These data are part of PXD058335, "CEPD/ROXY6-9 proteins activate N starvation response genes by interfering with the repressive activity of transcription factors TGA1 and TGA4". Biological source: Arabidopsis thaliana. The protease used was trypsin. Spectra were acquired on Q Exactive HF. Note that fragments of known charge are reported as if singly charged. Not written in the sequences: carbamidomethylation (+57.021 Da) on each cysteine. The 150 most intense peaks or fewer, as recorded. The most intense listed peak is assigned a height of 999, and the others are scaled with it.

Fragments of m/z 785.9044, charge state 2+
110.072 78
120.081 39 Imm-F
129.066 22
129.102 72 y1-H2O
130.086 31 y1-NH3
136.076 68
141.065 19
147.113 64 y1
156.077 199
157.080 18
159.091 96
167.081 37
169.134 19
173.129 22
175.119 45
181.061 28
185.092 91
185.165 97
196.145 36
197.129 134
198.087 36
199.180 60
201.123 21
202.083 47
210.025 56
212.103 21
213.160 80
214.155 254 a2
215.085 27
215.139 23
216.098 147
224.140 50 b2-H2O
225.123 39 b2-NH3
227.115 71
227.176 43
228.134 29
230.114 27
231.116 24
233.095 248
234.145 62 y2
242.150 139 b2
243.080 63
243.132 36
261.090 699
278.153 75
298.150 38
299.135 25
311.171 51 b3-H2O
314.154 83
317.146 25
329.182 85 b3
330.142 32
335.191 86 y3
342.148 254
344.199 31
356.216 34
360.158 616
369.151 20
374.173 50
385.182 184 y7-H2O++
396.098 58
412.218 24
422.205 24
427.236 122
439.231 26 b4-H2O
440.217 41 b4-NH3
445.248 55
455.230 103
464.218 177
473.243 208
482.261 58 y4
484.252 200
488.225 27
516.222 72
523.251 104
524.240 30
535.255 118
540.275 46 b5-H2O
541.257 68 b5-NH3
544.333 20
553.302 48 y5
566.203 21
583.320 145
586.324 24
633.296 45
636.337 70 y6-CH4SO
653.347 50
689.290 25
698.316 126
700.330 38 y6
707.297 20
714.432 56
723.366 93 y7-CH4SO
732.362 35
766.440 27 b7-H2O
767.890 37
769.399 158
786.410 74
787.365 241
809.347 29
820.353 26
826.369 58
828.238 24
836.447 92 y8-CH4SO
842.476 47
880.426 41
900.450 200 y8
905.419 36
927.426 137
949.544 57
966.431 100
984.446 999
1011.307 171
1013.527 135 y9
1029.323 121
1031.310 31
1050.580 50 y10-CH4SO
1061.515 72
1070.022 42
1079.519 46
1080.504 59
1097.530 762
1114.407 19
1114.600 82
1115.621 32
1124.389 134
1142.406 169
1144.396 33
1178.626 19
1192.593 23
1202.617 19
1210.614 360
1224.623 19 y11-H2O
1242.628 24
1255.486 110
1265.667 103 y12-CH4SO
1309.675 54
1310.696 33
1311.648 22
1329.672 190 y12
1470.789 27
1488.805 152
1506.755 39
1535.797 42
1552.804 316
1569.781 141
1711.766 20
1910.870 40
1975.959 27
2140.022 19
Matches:
- QLSQTLISM[+15.9949]AFTSK	0.99
Modified residues: oxidation on M9 | Elemental formula: C68H115N17O23S | Calculated monoisotopic mass: 1569.8072 Da | Neutral mass: 1569.794 Da